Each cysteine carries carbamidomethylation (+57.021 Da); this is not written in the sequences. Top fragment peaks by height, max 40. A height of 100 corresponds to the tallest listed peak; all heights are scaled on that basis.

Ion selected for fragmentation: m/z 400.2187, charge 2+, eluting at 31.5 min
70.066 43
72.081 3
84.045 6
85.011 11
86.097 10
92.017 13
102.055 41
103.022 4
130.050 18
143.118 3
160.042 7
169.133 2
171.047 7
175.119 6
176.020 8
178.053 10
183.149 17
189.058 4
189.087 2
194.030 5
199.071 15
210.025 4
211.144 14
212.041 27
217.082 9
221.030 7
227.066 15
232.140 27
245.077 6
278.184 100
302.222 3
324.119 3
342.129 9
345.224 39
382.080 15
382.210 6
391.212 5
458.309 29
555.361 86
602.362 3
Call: [+27.9949]-SEPLIGR
Conf.: 90%
Mods: formylation on the N-terminus | Theoretical neutral mass: 798.4236 Da | Precursor mass error: -0.9 ppm | Intensity explained: 72% | Backbone bonds with an ion: 5 of 6 | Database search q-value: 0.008 | Neutral mass: 798.423 Da
Annotation:
70.066 43 imm(P)
72.081 3 ?
84.045 6 imm(E-H2O)
85.011 11 ?
86.097 10 imm(L/I)
92.017 13 ?
102.055 41 imm(E)
103.022 4 ?
130.050 18 ?
143.118 3 ?
160.042 7 ?
169.133 2 ?
171.047 7 ?
175.119 6 y1
176.020 8 ?
178.053 10 ?
183.149 17 internal PL-CO
189.058 4 ?
189.087 2 ?
194.030 5 ?
199.071 15 ?
210.025 4 ?
211.144 14 internal PL
212.041 27 ?
217.082 9 a2
221.030 7 ?
227.066 15 b2-H2O
232.140 27 y2
245.077 6 b2
278.184 100 y5++
302.222 3 ?
324.119 3 b3-H2O
342.129 9 b3
345.224 39 y3
382.080 15 ?
382.210 6 ?
391.212 5 prec-H2O++
458.309 29 y4
555.361 86 y5
602.362 3 ?

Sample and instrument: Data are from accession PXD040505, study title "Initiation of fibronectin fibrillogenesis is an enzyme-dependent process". Source species: Homo sapiens. The protein sample was treated with trypsin for digestion. The spectra were recorded with HCD fragmentation.